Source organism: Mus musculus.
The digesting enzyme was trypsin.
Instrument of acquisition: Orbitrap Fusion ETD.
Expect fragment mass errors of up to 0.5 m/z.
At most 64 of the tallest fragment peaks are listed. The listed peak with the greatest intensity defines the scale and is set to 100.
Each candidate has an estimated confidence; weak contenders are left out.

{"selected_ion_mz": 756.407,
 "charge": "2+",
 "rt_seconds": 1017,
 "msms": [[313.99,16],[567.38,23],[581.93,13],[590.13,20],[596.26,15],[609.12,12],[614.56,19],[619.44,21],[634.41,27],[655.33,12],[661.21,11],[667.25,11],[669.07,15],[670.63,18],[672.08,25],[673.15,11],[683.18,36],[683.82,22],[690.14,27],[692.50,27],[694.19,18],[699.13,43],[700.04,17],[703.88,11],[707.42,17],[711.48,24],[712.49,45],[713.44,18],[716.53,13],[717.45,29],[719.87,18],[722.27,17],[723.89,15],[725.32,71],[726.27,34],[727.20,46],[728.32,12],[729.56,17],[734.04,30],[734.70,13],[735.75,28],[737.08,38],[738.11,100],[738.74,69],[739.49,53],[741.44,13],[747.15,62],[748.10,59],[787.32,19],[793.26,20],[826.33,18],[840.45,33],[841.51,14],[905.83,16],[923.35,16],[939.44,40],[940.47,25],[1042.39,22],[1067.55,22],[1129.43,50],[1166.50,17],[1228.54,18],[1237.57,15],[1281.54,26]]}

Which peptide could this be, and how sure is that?
DESLKVDEHLAKK
Confidence in the match: 0.99
Next best: none

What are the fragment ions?
y5 596.26; y6 725.32; y7 840.45; y8 939.44; y9 1067.55; y11++ 634.41; y12++ 699.13; b6 672.08; b7 787.32; b10 1166.50; b11 1237.57; b12++ 683.18; y6-H2O 707.42; b3-H2O 313.99; b6-NH3 655.33; p-H2O++ 747.15; b6 isotope 673.15; y6 isotope 726.27; y7 isotope 841.51; y8 isotope 940.47

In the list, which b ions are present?
b6, b7, b10, b11 and b12.

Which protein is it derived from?
Annexin A3 (Anxa3, O35639), residues 165 to 177.